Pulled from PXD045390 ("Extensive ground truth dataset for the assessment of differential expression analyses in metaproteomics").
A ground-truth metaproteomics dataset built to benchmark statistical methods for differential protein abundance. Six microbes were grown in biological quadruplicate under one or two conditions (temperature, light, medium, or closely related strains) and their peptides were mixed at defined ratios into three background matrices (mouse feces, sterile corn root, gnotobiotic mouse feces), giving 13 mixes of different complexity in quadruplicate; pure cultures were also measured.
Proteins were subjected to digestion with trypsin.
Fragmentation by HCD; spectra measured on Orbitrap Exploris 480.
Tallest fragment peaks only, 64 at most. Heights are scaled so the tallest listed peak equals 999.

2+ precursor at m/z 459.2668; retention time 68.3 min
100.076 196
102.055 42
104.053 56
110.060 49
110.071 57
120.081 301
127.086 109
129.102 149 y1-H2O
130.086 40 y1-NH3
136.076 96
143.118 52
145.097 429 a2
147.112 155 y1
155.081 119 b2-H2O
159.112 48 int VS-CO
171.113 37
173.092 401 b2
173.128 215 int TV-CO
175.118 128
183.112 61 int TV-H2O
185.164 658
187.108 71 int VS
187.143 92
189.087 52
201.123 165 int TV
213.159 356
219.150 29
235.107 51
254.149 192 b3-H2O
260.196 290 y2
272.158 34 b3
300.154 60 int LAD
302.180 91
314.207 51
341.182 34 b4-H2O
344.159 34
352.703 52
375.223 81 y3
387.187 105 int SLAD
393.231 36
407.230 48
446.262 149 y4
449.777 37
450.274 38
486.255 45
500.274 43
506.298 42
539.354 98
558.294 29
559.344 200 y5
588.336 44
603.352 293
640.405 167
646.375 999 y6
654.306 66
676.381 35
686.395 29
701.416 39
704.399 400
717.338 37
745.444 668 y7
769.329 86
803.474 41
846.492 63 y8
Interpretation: ATVSLADLK
P(correct): 65%
Other contenders: ATVSIADLK (confidence 35%)
I/L variants: identical fragment masses.
Neutral mass: 916.519 Da
Probably mixed in: LVTPVM[Oxidation]LK, 2+, precursor 458.78. Ions: b2 213.159, b3 314.207, y3 407.230, y4 506.298, y5 603.352, y6 704.399